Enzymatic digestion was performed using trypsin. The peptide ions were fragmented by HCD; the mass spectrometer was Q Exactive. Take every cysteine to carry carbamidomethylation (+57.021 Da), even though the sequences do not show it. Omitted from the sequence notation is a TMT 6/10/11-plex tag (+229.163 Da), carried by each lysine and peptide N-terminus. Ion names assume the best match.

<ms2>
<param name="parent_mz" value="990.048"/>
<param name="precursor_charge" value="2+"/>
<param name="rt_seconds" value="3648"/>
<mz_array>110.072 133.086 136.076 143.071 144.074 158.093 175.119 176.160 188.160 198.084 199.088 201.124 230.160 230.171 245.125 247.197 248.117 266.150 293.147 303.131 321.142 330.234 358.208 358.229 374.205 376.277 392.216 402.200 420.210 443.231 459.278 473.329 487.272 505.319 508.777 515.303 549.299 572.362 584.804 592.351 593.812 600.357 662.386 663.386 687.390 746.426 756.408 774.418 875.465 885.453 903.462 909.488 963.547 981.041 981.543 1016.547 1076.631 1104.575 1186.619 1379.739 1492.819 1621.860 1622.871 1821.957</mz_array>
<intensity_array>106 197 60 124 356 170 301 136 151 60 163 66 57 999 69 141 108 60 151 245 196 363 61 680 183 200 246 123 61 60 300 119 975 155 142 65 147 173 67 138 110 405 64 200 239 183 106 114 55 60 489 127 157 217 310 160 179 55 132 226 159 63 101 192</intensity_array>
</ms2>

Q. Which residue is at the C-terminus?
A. It is arginine (R).

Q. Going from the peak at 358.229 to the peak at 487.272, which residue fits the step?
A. That is a gap of 129.043, so it matches glutamate (E) (residue mass 129.043).

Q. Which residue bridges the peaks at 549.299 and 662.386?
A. A difference of 113.087 is observed; it matches leucine or isoleucine (L/I), residue mass 113.084.

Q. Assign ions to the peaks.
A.
y1 +R 175.119
y5 549.299
y6 +L 662.386
y9 +STL 963.547
y10 +L 1076.631
y13 +SSE 1379.739
y14 +L 1492.819
y15 +E 1621.860
b1 +Q 358.229
b2 +E 487.272
b3 +L 600.357
b4 +S 687.390
b5 +S 774.418
b6 +E 903.462
b7 +L 1016.547
y1-NH3 158.093
y2-NH3 245.125
y3-NH3 358.208
b5-H2O 756.408
b6-H2O 885.453
b9-H2O 1186.619
a1 330.234
a2 459.278
a3 572.362
a5 746.426
a6 875.465
precursor-H2O^2 981.041
precursor-NH3^2 981.543
internal LS 201.124
intact tag 230.171
y15 isotope 1622.871

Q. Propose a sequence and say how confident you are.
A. QELSSELSTLLSSLSR
Chance of being right: 99%

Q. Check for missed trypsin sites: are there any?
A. Missed sites: 0.

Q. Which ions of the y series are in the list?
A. y1, y5, y6, y9, y10, y13, y14 and y15.